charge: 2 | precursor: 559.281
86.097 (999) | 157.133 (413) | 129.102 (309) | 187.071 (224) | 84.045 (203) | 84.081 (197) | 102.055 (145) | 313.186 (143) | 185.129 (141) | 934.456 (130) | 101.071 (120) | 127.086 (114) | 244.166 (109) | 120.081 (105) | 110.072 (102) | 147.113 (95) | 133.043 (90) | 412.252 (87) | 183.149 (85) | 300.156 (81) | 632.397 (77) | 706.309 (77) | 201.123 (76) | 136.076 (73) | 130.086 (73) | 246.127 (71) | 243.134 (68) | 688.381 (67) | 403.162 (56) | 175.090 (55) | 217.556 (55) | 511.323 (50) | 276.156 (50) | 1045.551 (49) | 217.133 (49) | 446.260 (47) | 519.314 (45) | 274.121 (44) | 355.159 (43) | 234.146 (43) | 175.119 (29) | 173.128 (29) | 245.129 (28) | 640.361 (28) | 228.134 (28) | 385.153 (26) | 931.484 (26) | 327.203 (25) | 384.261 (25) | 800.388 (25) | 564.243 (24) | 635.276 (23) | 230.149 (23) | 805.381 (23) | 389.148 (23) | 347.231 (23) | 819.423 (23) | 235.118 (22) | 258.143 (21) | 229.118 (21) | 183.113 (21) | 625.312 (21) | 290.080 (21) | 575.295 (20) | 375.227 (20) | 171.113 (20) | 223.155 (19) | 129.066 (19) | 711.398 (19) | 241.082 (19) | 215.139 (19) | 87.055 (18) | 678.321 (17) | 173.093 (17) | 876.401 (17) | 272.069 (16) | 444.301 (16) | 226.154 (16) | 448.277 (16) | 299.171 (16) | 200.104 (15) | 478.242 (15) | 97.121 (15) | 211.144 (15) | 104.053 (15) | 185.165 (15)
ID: LAQVVEC[+57.0215]LEG, probability 0.99
Modifications: carbamidomethylation on C7; Calculated monoisotopic mass: 1116.5485 Da; Explained intensity: 50%; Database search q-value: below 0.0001; Taxon: Streptococcus mutans; Observed mass: 1116.547 Da; Residues whose order the peaks leave open: L1-A2, L8-G10
Annotation: 86.097 is imm L/I, 157.133 is a2, 187.071 is y2-H2O, 84.045 is imm E-H2O, 102.055 is imm E, 313.186 is b3, 185.129 is b2, 101.071 is imm Q, 133.043 is imm C(cam), 412.252 is b4, 300.156 is y3-H2O, 706.309 is y6, 403.162 is int EC[+57.0215]L, 511.323 is b5, 640.361 is b6, 385.153 is int EC[+57.0215]L-H2O, 327.203 is int QVV, 384.261 is a4, 800.388 is b7, 805.381 is y7, 389.148 is int VEC[+57.0215], 299.171 is int AQV
Probable co-eluting peptide: ALDMLEAVEK, charge 2, m/z 559.79; its peaks: 147.113 is y1, 276.156 is y2, 446.260 is y4, 688.381 is y6, 819.423 is y7, 934.456 is y8

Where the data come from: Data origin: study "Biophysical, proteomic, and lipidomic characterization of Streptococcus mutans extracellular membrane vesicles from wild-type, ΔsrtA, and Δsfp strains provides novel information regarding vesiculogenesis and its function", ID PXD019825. Organism of origin: Streptococcus mutans serotype C. Recorded for this sample: material: cytoplasmic membrane; medium: Terleckyj defined medium; genotype: srtA deletion. Enzyme used for proteolysis: trypsin. The instrument was Q Exactive HF.